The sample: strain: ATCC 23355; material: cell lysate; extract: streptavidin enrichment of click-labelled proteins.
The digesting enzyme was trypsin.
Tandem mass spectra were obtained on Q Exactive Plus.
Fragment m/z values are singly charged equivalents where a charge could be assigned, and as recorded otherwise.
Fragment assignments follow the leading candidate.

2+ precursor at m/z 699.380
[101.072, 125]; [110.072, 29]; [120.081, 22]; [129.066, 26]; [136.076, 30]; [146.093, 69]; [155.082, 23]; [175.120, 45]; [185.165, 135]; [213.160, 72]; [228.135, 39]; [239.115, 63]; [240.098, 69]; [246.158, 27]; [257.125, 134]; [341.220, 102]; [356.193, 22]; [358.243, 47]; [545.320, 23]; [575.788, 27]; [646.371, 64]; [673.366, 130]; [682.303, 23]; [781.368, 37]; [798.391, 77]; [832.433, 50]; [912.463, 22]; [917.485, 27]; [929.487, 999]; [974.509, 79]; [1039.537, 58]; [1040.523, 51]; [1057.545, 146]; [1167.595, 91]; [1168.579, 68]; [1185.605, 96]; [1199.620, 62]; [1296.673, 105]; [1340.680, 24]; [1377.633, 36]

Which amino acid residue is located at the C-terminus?
R, arginine.

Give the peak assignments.
175.120 = y1 | 246.158 = y2 | 545.320 = y4 | 646.371 = y5 | 832.433 = y7 | 929.487 = y8 | 1057.545 = y9 | 1185.605 = y10 | 213.160 = b2 | 341.220 = b3 | 912.463 = y8-NH3 | 1040.523 = y9-NH3 | 1167.595 = y10-H2O | 1168.579 = y10-NH3 | 185.165 = a2 | 155.082 = int(PG) | 228.135 = int(VQ) | 257.125 = int(QQ) | 356.193 = int(VQQ) | 101.072 = imm Q

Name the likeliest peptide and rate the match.
IVQQPGETWIAR (very strong)

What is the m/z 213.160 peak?
m/z 213.160, ion b2, the first 2 residues (IV), charge 1+.

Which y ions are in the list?
y1, y2, y4, y5, y7, y8, y9 and y10.

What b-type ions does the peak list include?
b2 and b3.

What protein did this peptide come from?
Riboflavin biosynthesis protein RibD (DP202_14255, A0A330GBL1), residues 244 to 255 (not unique: other genes encoding it, 6).